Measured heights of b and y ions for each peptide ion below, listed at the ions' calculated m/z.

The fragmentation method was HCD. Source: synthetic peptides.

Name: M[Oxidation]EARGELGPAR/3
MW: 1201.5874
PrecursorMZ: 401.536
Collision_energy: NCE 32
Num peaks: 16
172.108 290 y3²⁺
175.119 529 y1
200.619 100 y4²⁺
246.156 190 y2
257.161 10 y5²⁺
277.085 20 b2
343.209 519 y3
345.647 30 b6²⁺
400.230 999 y4
428.243 80 y8²⁺
463.762 669 y9²⁺
513.314 250 y5
528.283 410 y10²⁺
642.357 30 y6
690.288 120 b6
699.378 130 y7

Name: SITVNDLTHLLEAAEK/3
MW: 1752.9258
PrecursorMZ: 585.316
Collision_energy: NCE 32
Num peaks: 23
147.113 180 y1
201.123 709 b2
276.155 120 y2
302.171 110 b3
347.193 90 y3
418.230 150 y4
455.753 80 y8²⁺
506.277 60 y9²⁺
515.282 30 b5
547.272 110 y5
562.819 70 y10²⁺
620.333 90 y11²⁺
660.356 190 y6
677.354 649 y12²⁺
726.888 260 y13²⁺
773.440 140 y7
777.412 999 y14²⁺
910.499 180 y8
1011.547 180 y9
1124.631 60 y10
1239.658 40 y11
1353.701 90 y12
1407.748 30 b13

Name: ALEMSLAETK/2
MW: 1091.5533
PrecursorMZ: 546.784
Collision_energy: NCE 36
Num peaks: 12
147.113 140 y1
185.128 999 b2
248.160 649 y2
314.171 260 b3
377.203 260 y3
448.240 649 y4
532.244 100 b5
561.324 280 y5
648.356 699 y6
779.397 589 y7
908.439 629 y8
1021.523 20 y9

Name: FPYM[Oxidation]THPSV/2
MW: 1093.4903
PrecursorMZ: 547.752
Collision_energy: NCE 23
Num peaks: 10
245.128 97 b2
302.171 580 y3
425.692 129 y7²⁺
474.218 999 y8²⁺
489.213 290 b8²⁺
540.278 32 y5
687.313 64 y6
793.334 548 b6
850.376 387 y7
947.429 161 y8